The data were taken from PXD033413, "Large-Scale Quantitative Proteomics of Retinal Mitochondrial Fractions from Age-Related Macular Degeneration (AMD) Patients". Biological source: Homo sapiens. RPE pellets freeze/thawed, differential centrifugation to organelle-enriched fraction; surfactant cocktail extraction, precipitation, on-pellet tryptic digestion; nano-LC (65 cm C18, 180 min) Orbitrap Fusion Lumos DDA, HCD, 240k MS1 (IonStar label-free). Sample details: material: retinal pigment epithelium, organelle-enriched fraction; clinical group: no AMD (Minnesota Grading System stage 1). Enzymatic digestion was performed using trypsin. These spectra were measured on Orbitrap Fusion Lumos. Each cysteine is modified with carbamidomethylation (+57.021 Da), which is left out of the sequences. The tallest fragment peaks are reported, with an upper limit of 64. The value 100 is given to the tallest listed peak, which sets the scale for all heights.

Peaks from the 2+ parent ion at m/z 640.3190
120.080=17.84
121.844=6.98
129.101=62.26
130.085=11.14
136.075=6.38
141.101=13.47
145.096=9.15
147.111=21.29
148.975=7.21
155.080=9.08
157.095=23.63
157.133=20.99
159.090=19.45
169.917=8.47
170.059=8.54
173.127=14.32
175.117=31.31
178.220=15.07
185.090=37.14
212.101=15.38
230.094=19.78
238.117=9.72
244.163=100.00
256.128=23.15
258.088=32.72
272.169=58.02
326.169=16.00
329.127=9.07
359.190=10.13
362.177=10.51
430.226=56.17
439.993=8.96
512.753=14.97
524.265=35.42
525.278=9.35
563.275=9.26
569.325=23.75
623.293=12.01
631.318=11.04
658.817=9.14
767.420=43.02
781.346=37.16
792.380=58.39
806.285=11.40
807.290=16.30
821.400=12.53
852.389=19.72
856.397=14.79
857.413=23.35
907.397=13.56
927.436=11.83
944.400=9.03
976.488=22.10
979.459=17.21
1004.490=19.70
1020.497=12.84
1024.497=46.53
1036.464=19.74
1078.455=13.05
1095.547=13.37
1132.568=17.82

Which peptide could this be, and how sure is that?
SPAPCPTPLDPK
Est. probability: 99%

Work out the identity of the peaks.
129.101 y1-H2O; 130.085 y1-NH3; 147.111 y1; 157.095 a2; 185.090 b2; 238.117 b3-H2O; 244.163 y2; 256.128 b3; 326.169 PLD internal; 329.127 APC internal; 359.190 y3; 512.753 y9++; 524.265 PTPLD internal; 569.325 y5; 631.318 parent-H2O++; 767.420 y7; 927.436 y8; 1024.497 y9; 1036.464 b10; 1095.547 y10

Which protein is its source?
Phospholipid-transporting ATPase ABCA7 (ABCA7, Q8IZY2), residues 782 to 793.

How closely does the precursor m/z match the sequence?
From the calculated m/z, 640.3212, an error of -3.4 ppm follows.

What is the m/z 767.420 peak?
You are looking at y7 at m/z 767.420, which corresponds to the last 7 residues (PTPLDPK), charge 1+.

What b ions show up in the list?
b2, b3 and b10.